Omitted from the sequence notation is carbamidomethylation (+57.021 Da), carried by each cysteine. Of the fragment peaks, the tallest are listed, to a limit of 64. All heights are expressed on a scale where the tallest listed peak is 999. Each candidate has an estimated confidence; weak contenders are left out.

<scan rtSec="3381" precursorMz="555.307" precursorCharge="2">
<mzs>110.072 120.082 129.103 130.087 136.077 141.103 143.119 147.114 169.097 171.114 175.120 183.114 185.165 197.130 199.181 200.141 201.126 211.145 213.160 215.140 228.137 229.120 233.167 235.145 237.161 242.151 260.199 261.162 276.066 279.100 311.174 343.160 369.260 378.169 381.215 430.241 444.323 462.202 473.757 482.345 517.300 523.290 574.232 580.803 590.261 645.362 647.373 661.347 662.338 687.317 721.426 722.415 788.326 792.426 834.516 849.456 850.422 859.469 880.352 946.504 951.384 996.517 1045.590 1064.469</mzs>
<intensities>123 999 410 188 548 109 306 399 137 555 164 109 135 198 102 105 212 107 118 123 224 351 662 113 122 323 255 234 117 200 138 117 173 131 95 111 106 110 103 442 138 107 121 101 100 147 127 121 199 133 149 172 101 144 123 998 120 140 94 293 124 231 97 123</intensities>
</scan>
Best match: LFGFQEQIK 0.99
Modifications: none
Elemental formula: C53H80N12O14
Calculated monoisotopic mass: 1108.5917 Da
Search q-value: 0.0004
Residues the ladder does not order: E6-Q7
Annotated peaks: 147.114 is y1 | 260.199 is y2 | 517.300 is y4 | 645.362 is y5 | 792.426 is y6 | 849.456 is y7 | 996.517 is y8 | 261.162 is b2 | 850.422 is b7 | 129.103 is y1-H2O | 130.087 is y1-NH3 | 233.167 is a2 | 462.202 is internal GFQE | 120.082 is Imm-F

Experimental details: The enzyme used for digestion was trypsin. Instrument used: Orbitrap Fusion Lumos. Fragmentation used: HCD.